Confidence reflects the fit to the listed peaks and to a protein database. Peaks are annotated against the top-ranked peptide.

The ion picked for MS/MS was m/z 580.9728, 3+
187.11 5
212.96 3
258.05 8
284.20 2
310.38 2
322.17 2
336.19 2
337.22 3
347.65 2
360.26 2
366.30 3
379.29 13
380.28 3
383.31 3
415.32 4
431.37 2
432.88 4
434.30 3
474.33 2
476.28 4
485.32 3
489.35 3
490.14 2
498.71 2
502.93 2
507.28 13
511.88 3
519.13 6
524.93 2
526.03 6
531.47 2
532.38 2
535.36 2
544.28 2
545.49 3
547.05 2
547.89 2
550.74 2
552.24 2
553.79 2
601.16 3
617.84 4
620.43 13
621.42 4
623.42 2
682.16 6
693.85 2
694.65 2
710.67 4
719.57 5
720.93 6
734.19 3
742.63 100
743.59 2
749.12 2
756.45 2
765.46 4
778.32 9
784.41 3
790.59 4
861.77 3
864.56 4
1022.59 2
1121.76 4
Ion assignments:
b2 187.11
b3 258.05
y2 322.17
b4-H2O 337.22
y3 379.29
y3 13C 380.28
b10²⁺ 476.28
y4 507.28
b11²⁺ 511.88
y11²⁺ 601.16
b13²⁺ 617.84
y5 620.43
y5 13C 621.42
b14²⁺ 682.16
b15²⁺ 710.67
y6 719.57
y14²⁺ 742.63
y15²⁺ 778.32
y7 790.59
b11 1022.59
b12 1121.76
Peptide call: DAAPADPAK(carb)AAVLQGFR (80%)

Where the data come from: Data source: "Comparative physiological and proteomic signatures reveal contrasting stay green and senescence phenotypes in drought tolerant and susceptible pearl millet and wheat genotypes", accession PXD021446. Organisms in this study: Triticum aestivum and [Pennisetum] glaucum subsp. monodii. Sample conditions: extract: total protein, SDS-PAGE pre-fractionated, in-gel tryptic digest. enzyme=trypsin. Acquisition: CID on LTQ Orbitrap Elite. Fragment tolerance: 0.5 m/z.